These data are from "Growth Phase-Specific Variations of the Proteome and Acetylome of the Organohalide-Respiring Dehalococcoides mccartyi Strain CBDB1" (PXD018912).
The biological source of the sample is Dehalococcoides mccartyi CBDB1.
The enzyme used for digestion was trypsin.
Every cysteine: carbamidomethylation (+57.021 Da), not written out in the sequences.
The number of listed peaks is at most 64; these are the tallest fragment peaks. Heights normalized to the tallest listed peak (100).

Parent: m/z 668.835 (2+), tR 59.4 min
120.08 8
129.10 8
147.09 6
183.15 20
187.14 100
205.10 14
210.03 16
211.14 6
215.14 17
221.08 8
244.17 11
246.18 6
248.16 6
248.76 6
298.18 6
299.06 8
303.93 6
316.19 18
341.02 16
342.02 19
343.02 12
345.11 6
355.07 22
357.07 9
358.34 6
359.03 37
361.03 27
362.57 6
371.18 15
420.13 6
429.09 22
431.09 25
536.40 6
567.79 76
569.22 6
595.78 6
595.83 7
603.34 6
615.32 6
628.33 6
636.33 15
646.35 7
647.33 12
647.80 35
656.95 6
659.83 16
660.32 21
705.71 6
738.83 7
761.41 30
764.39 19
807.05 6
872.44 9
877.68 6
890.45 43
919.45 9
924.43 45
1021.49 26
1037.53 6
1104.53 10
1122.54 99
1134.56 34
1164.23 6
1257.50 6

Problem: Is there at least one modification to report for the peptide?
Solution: The answer is no.

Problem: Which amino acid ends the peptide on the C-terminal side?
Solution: Lysine (K)

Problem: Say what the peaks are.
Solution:
y2: 246.18
y5: 603.34
y7: 761.41
y8: 890.45
y9: 1021.49
y10: 1122.54
b2: 215.14
b3: 316.19
y1-H2O: 129.10
y8-H2O: 872.44
y10-H2O: 1104.53
b3-H2O: 298.18
a2: 187.14
p-H2O(2+): 659.83
p-NH3(2+): 660.32

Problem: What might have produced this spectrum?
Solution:
1) TITMEGTLDEVK (confidence 0.99)

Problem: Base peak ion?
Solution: The peak at m/z 187.14 belongs to a2, i.e. the first 2 residues (TI), charge 1+, minus CO.

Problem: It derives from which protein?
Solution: Conserved domain protein (cbdbA1021, A0A916KMN0), residues 20 to 31.